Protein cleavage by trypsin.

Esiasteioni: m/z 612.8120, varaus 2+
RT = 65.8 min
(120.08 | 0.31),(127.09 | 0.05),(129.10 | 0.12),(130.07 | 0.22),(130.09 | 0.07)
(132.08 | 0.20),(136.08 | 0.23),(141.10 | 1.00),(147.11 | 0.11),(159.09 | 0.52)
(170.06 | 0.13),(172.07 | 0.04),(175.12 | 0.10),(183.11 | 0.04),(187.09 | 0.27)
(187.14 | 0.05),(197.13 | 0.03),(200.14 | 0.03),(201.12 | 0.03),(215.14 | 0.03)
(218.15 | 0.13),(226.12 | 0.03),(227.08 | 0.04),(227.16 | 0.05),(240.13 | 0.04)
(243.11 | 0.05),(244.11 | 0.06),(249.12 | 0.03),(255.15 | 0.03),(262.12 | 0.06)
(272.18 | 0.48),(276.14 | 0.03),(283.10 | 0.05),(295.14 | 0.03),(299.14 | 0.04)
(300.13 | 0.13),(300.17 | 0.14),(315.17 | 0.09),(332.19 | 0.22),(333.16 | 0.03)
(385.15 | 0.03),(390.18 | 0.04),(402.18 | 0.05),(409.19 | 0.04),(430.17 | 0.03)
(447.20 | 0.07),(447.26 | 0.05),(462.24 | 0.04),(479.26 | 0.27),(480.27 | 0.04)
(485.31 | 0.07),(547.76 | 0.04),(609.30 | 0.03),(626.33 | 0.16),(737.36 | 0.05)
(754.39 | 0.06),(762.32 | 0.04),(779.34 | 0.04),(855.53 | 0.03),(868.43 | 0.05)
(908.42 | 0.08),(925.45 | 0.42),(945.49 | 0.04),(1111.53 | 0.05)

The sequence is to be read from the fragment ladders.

For the precursor at m/z 612.8120 in charge state 2+, the neutral mass is 1223.609 Da.

y series, C-terminal end first, starting from the mass of water plus a proton (19.018):
y1 147.11: +128.09 = K
y2 218.15: +71.04 = A
y3 332.19: +114.04 = N
y4 479.26: +147.07 = F
y5 626.33: +147.07 = F
y6 754.39: +128.06 = Q
y7 868.43: +114.04 = N
y8 925.45: +57.02 = G
y9 1111.53: +186.08 = W
The whole peptide (MH+) lies 113.09 above the last y ion, matching L/I

LWGNQFFNAK matches; calculated mass 1223.609 Da. The mass differences alone cannot distinguish L from I.

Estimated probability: 0.99
Fragment annotation:
- Imm-F, 120.08
- y1-H2O, 129.10
- y1-NH3, 130.09
- y1, 147.11
- Imm-W, 159.09
- int(GN), 172.07
- y2-H2O, 200.14
- y2-NH3, 201.12
- y2, 218.15
- int(NQ), 243.11
- int(WG), 244.11
- int(FN), 262.12
- a2, 272.18
- int(QF), 276.14
- int(FF), 295.14
- int(GNQ), 300.13
- b2, 300.17
- y3-NH3, 315.17
- y3, 332.19
- int(FNA), 333.16
- int(NQF), 390.18
- int(FFN), 409.19
- int(GNQF), 447.20
- y4-NH3, 462.24
- y4, 479.26
- y9-NH3(2+), 547.76
- y5-NH3, 609.30
- y5, 626.33
- y6-NH3, 737.36
- y6, 754.39
- y7, 868.43
- y8-NH3, 908.42
- y8, 925.45
- y9, 1111.53